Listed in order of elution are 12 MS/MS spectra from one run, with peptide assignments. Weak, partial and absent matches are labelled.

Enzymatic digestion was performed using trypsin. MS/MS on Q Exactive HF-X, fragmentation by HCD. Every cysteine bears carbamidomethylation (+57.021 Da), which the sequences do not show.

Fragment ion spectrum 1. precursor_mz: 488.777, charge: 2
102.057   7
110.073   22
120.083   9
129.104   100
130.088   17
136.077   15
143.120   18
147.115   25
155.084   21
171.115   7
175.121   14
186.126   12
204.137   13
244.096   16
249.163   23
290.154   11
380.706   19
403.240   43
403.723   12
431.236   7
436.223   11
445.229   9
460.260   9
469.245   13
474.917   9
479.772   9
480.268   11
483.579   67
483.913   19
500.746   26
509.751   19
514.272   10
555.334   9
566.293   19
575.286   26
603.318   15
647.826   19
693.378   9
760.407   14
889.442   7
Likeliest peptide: GINHSIAHK
Confidence in the match: weak, 60%
Other candidates: GINHSLAHK (very weak, 25%)
Neutral mass: 975.539 Da
Peak assignments (best match):
- 110.07: H immonium
- 129.10: y(1)-H2O+
- 130.09: y(1)-NH3+
- 143.12: a(2)+
- 147.12: y(1)+
- 171.12: b(2)+
- 403.72: y(7)++
- 479.77: parent-H2O++
- 480.27: parent-NH3++
- 555.33: y(5)+
- 693.38: b(7)+

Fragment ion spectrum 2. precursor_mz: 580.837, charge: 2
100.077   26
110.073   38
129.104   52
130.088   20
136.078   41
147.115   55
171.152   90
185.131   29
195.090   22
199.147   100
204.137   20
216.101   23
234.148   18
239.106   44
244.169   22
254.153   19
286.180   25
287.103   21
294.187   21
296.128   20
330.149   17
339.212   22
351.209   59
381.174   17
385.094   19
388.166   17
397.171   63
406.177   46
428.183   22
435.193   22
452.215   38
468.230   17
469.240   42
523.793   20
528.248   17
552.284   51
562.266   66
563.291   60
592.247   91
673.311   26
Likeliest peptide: ITASHYIVAGK via the M+1 peak
Confidence in the match: moderate, 65%
Neutral mass: 1159.659 Da (M+1 peak)
Peak assignments:
- 110.07: H immonium
- 129.10: y(1)-H2O+
- 130.09: y(1)-NH3+
- 136.08: Y immonium
- 147.12: y(1)+
- 204.14: y(2)+
- 244.17: y(5)++
- 286.18: b(3)+
- 523.79: y(10)++

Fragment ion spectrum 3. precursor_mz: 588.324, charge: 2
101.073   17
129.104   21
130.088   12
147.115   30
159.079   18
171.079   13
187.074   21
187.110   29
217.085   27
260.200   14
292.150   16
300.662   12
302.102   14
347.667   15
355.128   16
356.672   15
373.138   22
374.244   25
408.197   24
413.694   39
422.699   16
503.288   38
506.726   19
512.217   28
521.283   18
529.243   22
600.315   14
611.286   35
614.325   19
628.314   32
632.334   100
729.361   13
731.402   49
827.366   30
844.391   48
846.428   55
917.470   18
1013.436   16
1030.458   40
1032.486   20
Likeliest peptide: IGQQNIITCK via the M+1 peak
Confidence in the match: weak, 45%
Neutral mass: 1174.633 Da (M+1 peak)
Peak assignments:
- 130.09: y(1)-NH3+
- 147.12: y(1)+
- 408.20: y(3)+
- 521.28: y(4)+

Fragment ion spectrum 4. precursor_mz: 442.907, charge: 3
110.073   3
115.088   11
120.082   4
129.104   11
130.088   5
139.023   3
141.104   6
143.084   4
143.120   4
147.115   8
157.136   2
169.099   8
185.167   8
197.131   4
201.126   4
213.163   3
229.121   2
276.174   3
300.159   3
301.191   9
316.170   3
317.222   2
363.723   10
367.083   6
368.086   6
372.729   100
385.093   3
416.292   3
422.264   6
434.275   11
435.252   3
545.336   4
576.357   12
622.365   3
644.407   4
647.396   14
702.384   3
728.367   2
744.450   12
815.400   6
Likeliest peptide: VLADISN[Deamidated]DTHLK
Confidence in the match: weak, 40%
Neutral mass: 1325.699 Da
Peak assignments:
- 110.07: H immonium
- 130.09: y(1)-NH3+
- 147.12: y(1)+
- 185.17: a(2)+
- 213.16: b(2)+
- 728.37: y(6)+
- 815.40: y(7)+

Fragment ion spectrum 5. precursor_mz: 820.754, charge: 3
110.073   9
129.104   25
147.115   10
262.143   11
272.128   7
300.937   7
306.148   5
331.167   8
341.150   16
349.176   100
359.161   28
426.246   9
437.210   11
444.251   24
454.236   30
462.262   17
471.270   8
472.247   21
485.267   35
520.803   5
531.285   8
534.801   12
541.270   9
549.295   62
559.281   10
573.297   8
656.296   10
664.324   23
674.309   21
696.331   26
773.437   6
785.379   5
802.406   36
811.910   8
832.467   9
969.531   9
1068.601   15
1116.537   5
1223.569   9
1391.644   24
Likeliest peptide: KVLESAGFHVPAGAEYETPEEAK via the M+1 peak
Confidence in the match: strong, 90%
Mods: none
Calculated mass: 2458.2016 Da
Share of listed intensity explained: 29%
Neutral mass: 2459.240 Da (M+1 peak)
Peak assignments:
- 110.07: H immonium
- 129.10: y(1)-H2O+
- 147.12: y(1)+
- 485.27: b(9)++
- 534.80: b(10)++
- 573.30: y(5)+
- 696.33: y(13)++
- 785.38: y(7)-H2O+
- 832.47: b(8)+
- 969.53: b(9)+
- 1068.60: b(10)+
- 1116.54: y(21)++
- 1223.57: y(11)+
- 1391.64: y(13)+

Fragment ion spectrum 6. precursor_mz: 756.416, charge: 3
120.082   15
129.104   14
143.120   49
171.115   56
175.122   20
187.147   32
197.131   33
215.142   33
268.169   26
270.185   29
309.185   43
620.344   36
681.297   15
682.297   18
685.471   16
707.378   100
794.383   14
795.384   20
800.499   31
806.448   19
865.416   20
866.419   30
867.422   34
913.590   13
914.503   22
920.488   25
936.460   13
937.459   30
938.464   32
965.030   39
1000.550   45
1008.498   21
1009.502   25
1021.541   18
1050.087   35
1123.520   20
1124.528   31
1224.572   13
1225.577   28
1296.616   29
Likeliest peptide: IN[Deamidated]QLNHPTLTITNVSGSTLSR
Confidence in the match: weak, 55%
Other candidates: INQLN[Deamidated]HPTLTITNVSGSTLSR (very weak, 25%)
Neutral mass: 2266.226 Da
Peak assignments (best match):
- 175.12: y(1)+
- 620.34: y(6)+
- 707.38: y(7)+
- 806.45: y(8)+
- 920.49: y(9)+
- 1021.54: y(10)+

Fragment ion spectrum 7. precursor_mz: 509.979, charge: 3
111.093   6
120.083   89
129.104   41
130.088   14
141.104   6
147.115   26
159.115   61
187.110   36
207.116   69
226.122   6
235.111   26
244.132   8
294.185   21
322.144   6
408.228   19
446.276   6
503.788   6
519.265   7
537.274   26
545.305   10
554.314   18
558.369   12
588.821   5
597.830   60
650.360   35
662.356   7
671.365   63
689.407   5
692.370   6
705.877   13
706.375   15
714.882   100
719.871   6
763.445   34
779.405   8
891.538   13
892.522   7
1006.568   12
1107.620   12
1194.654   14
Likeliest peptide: KIGLIGAGQMGGALLK via the M+1 peak
Confidence in the match: weak, 45%
Other candidates: KIGLIGAGQ[Deamidated]MGGALLK (very weak, 15%)
Neutral mass: 1526.915 Da (M+1 peak)
Peak assignments (best match):
- 130.09: y(1)-NH3+
- 141.10: b(3)-H2O++
- 147.12: y(1)+
- 558.37: y(6)+
- 689.41: y(7)+

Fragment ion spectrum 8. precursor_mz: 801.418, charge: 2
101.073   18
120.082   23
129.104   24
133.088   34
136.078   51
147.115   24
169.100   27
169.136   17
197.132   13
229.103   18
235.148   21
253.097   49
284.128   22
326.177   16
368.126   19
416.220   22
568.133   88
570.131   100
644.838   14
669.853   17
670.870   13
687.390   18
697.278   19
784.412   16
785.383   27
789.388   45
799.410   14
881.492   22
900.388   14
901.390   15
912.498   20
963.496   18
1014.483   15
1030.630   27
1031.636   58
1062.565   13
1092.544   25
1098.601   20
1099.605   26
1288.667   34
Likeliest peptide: VYPALEAGASSYMLK via the M+2 peak
Confidence in the match: very weak, 35%
Other candidates: QGAEMERNELLRR (very weak, 20%)
Neutral mass: 1600.821 Da (M+2 peak)
Peak assignments (best match):
- 136.08: Y immonium
- 147.12: y(1)+
- 235.15: a(2)+
- 799.41: y(7)+

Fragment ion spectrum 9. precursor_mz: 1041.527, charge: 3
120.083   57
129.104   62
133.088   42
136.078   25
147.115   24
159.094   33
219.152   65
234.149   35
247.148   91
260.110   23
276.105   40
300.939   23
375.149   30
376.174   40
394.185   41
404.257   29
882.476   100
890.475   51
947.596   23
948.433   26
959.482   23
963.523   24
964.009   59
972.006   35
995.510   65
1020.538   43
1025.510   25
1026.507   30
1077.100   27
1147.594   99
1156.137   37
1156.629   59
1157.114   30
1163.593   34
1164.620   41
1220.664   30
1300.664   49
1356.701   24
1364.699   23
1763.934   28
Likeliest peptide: VFM[Oxidation]QCEGTLLYPMFIKPANMGSSVGISK via the M+1 peak
Confidence in the match: strong, 90%
Mods: oxidation on M3
Calculated mass: 3120.5156 Da
Share of listed intensity explained: 60%
Neutral mass: 3121.559 Da (M+1 peak)
Peak assignments:
- 120.08: F immonium
- 129.10: y(1)-H2O+
- 136.08: Y immonium
- 147.12: y(1)+
- 219.15: a(2)+
- 234.15: y(2)+
- 247.15: b(2)+
- 276.11: int(M[Oxidation]Q)
- 376.17: b(3)-H2O+
- 394.19: b(3)+
- 404.26: y(4)+
- 882.48: y(17)++
- 964.01: y(18)++
- 1077.10: y(20)++
- 1147.59: y(12)+
- 1156.14: y(22)++
- 1156.63: y(22)++ isotope
- 1300.66: y(24)++
- 1364.70: y(25)++
- 1763.93: y(17)+

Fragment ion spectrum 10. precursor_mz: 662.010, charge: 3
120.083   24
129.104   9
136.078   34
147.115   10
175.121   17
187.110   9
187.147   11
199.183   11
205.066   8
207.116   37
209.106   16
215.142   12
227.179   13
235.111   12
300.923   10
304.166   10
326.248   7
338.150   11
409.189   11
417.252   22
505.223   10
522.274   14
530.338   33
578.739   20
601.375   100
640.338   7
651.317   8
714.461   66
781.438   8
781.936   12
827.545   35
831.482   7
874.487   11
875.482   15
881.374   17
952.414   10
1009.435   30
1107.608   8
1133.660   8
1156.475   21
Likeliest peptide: AHEAIEDDAGM[Oxidation]LLAILER via the M+1 peak
Confidence in the match: very strong, 99%
Mods: oxidation on M11
Calculated mass: 1981.9779 Da
Share of listed intensity explained: 67%
Neutral mass: 1983.008 Da (M+1 peak)
Peak assignments:
- 175.12: y(1)+
- 199.18: int(LL-CO)
- 205.07: int(GM[Oxidation])
- 209.11: b(2)+
- 227.18: int(LL)
- 304.17: y(2)+
- 338.15: b(3)+
- 409.19: b(4)+
- 417.25: y(3)+
- 505.22: b(10)++
- 522.27: b(5)+
- 530.34: y(4)+
- 578.74: b(11)++
- 601.38: y(5)+
- 640.34: parent-CH4SO+++
- 651.32: b(6)+
- 714.46: y(6)+
- 827.55: y(7)+
- 881.37: b(8)+
- 952.41: b(9)+
- 1009.44: b(10)+
- 1156.48: b(11)+

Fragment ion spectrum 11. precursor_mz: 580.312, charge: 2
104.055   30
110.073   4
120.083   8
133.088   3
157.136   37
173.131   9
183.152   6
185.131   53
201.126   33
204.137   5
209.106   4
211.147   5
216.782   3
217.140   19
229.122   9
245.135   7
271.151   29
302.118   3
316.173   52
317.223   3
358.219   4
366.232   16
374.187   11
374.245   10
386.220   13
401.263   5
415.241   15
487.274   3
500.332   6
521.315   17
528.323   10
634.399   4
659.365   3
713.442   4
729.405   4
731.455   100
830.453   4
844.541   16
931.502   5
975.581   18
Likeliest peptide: DLTTEIIHAF
Confidence in the match: strong, 85%
Mods: none
Calculated mass: 1158.5921 Da
Share of listed intensity explained: 14%
Neutral mass: 1158.609 Da
Peak assignments:
- 110.07: H immonium
- 120.08: F immonium
- 201.13: a(2)+
- 229.12: b(2)+
- 374.19: y(3)+
- 487.27: y(4)+
- 729.41: y(6)+
- 830.45: y(7)+
- 931.50: y(8)+

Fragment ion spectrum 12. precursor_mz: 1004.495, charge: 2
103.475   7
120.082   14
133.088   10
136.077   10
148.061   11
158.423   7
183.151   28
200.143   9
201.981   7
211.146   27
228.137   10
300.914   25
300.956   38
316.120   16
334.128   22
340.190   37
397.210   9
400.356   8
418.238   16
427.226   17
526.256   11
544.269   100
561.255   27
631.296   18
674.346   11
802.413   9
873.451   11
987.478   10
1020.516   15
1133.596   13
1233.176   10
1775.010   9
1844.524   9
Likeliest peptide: NIWM[Oxidation]LQAFLDQSPLEGE via the M+1 peak
Confidence in the match: moderate, 75%
Other candidates: NIW[Oxidation]MLQAFLDQSPLEGE via the M+1 peak (very weak, 20%)
Neutral mass: 2006.975 Da (M+1 peak)
Peak assignments (best match):
- 120.08: F immonium
- 148.06: y(1)+
- 183.15: int(PL-CO)
- 200.14: a(2)+
- 211.15: int(PL)
- 228.14: b(2)+
- 316.12: y(3)-H2O+
- 334.13: y(3)+
- 340.19: int(PLE)
- 427.23: int(SPLE)
- 526.26: y(5)-H2O+
- 544.27: y(5)+
- 561.26: b(4)+
- 631.30: y(6)+
- 674.35: b(5)+
- 802.41: b(6)+
- 873.45: b(7)+
- 987.48: y(9)+
- 1020.52: b(8)+
- 1133.60: b(9)+